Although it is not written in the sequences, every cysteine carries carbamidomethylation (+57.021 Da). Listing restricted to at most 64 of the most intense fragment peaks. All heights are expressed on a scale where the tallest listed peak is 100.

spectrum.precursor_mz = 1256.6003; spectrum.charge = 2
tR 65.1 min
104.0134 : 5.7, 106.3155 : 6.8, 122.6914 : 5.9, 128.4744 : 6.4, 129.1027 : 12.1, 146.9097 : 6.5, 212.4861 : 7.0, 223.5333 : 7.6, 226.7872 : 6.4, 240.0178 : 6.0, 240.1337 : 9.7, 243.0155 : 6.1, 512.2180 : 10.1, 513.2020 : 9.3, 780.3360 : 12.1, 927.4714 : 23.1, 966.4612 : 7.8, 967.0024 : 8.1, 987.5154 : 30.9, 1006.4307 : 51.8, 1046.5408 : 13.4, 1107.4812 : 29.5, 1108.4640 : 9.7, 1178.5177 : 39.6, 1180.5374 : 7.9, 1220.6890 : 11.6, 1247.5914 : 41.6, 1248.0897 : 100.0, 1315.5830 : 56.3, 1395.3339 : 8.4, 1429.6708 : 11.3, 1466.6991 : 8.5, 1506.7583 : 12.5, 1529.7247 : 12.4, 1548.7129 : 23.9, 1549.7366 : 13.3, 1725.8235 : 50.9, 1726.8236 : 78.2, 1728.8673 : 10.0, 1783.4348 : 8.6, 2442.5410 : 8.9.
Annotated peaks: 780.3360 y7, 1006.4307 y9, 1107.4812 y10, 1178.5177 y11, 1315.5830 y12, 1529.7247 y14, 1725.8235 y16, 927.4714 y17++, 1506.7583 b15, 512.2180 b6-H2O, 513.2020 b6-NH3, 966.4612 b10-NH3, 1247.5914 prec-H2O++, 1248.0897 prec-NH3++, 1726.8236 y16 iso1
Best match: ENSGAAEKPVTIHATPEGTSEACR
Chance of being right: 0.90
Modified residues: only the fixed ones
Matched intensity: 67%
Bonds covered: 8 of 23
Taxon: Homo sapiens
Residues the ladder does not order: E1-E7, P9-V10, T11-I12, P16-E17, G18-R24

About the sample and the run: The sample was taken from Homo sapiens. Sample details: material: cell line; strain: IOSE397. Cleavage enzyme: trypsin. Frag. method: HCD.